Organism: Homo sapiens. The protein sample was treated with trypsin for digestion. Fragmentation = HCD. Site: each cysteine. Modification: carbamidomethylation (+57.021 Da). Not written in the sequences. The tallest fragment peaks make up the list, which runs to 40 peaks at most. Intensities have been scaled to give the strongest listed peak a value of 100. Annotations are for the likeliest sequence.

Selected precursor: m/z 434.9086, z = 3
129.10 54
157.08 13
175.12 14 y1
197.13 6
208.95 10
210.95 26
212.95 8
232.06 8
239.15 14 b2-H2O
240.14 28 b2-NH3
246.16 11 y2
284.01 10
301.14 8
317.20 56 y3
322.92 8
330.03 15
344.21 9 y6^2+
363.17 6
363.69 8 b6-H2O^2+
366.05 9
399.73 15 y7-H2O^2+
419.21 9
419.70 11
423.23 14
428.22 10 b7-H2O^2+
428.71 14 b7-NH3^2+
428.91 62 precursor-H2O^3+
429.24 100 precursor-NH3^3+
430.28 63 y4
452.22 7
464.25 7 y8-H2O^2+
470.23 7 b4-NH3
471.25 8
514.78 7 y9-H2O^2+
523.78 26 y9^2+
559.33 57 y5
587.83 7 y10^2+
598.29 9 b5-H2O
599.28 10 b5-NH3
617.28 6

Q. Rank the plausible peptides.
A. QKTEEKEIAAR [confident]